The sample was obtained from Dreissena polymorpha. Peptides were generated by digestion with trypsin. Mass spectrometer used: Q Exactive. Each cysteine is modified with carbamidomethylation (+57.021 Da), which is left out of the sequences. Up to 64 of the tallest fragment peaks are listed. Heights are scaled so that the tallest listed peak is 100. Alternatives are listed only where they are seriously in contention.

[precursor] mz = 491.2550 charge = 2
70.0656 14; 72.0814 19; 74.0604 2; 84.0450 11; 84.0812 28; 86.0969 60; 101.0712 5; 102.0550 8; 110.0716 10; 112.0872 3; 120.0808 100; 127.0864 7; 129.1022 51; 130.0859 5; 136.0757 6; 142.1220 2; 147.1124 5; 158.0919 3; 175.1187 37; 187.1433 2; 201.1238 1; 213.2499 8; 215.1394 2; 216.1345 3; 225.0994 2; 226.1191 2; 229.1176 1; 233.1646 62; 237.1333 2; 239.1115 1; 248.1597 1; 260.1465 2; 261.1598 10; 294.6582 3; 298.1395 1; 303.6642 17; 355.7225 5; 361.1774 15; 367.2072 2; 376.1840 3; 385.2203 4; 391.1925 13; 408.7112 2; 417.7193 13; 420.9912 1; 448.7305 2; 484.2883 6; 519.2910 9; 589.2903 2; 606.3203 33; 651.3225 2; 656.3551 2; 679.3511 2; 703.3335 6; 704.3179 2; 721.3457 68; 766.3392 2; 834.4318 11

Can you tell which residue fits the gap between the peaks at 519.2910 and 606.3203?
The gap equals 87.0293 and corresponds to serine (S), which has a residue mass of 87.0320.

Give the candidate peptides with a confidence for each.
FLDSKTDR
Reliability: confident

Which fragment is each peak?
175.1187 (y1); 391.1925 (y3); 519.2910 (y4); 260.1465 (y4^2); 606.3203 (y5); 303.6642 (y5^2); 721.3457 (y6); 361.1774 (y6^2); 834.4318 (y7); 417.7193 (y7^2); 261.1598 (b2); 376.1840 (b3); 158.0919 (y1-NH3); 589.2903 (y5-NH3); 294.6582 (y5-H2O^2); 703.3335 (y6-H2O); 704.3179 (y6-NH3); 408.7112 (y7-H2O^2); 233.1646 (a2); 201.1238 (internal LD-CO); 216.1345 (internal SK); 229.1176 (internal LD); 74.0604 (T immonium); 84.0812 (K-NH3 immonium); 86.0969 (L/I immonium); 112.0872 (R-NH3 immonium); 120.0808 (F immonium)

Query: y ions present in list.
y1, y3, y4, y5, y6 and y7.